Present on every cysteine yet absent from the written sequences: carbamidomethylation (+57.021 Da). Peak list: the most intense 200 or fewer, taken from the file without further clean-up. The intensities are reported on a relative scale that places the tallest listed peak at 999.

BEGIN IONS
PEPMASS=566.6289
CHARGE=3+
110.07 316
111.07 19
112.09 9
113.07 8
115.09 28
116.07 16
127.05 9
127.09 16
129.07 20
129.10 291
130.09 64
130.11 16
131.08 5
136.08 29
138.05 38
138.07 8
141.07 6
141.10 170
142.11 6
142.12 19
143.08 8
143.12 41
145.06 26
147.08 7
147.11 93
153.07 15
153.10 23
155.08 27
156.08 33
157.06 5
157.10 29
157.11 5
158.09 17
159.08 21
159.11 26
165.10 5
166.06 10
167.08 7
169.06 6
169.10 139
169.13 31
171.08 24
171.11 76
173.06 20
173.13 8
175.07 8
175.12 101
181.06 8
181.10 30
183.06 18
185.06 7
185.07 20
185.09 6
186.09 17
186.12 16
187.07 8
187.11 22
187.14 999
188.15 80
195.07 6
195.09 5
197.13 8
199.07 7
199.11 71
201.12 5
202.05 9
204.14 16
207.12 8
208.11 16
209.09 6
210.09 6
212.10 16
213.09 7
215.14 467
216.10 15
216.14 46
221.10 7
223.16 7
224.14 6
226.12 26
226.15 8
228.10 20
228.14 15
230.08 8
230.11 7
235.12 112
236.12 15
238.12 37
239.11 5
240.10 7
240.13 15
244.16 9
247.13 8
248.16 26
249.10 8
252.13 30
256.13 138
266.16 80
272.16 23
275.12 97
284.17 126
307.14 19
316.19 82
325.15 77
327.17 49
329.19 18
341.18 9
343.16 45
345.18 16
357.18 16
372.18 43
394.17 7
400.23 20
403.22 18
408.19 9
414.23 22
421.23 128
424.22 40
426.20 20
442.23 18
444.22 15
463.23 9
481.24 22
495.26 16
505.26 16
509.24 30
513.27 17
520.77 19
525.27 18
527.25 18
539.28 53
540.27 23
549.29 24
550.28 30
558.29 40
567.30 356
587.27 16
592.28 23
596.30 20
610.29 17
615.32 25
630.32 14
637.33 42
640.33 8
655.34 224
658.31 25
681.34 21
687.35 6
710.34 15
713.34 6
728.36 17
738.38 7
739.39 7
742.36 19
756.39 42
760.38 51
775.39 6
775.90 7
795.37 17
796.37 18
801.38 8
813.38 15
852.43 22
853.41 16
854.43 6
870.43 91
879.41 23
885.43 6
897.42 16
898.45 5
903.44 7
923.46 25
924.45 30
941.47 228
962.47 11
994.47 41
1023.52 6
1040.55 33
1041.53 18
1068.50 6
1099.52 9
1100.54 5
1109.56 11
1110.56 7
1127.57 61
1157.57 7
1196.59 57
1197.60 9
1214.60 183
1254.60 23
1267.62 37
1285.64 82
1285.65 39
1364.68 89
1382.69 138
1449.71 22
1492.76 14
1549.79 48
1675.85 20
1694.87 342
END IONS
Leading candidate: TLTPASSVANTPHHHK, probability 99%
Modified residues: none
Elemental formula: C73H116N24O23
Monoisotopic mass: 1696.8645 Da
Error: +0.2 ppm
Matched intensity: 65%
Cleavages seen: 14 of 15
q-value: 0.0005
Order taken from the database: T1-L2
Fragment ions: 187.14 a2, 215.14 b2, 110.07 immonium H, 129.10 y1-18, 941.47 y8, 655.34 y5, 1214.60 y11, 141.10 internal-PA-28, 169.10 internal-PA, 1382.69 y13, 256.13 internal-PAS, 421.23 y3, 284.17 y2, 235.12 internal-PH, 275.12 internal-HH, 147.11 y1, 870.43 y7, 1364.68 y13-18, 316.19 b3, 1285.64 y12, 266.16 y2-18, 188.15 a2 iso1, 171.11 internal-VA, 199.11 internal-TP, 130.09 y1-17, 1127.57 y10, 1196.59 y11-18, 216.14 b2 iso1, 343.16 internal-PASS, 372.18 internal-PHH, 756.39 y6, 143.12 internal-VA-28, 558.29 y4, 238.12 internal-PAS-18, 1267.62 y12-18, 181.10 internal-TP-18, 509.24 internal-PHHH, 924.45 y8-17, 159.11 internal-SV-28, 923.46 y8-18, 852.43 y7-18, 187.11 internal-SV, 159.08 internal-AS, 520.77 y9^2, 111.07 immonium H iso1, 403.22 y3-18, 442.23 internal-PASSV, 513.27 internal-PASSVA, 186.09 internal-AN, 158.09 internal-AN-28, 357.18 internal-TPAS, 345.18 internal-ASSV, 130.11 y1-18 iso1, 853.41 y7-17, 216.10 internal-NT, 236.12 internal-PH iso1, 1109.56 y10-18, 1197.60 y11-18 iso1, 247.13 internal-HH-28, 175.07 internal-SS, 197.13 b2-18, 640.33 b7-18, 207.12 internal-PH-28, 147.08 internal-SS-28, 738.38 y6-18, 739.39 b8-18, 1110.56 y10-18 iso1, 141.07 internal-AS-18, 142.11 internal-PA-28 iso1, 157.06 internal-SS-18, 131.08 internal-AS-28

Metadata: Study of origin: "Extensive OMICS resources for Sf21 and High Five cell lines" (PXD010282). Species in the dataset: Spodoptera frugiperda and Trichoplusia ni. Conditions of this sample: strain: Sf21; material: cells; extract: tryptic peptides, high pH reversed-phase prefractionated; method: MaxQuant Andromeda peak list, HCD FTMS. Protein cleavage by trypsin. Fragments with a clear isotope pattern were recalculated as singly charged ions.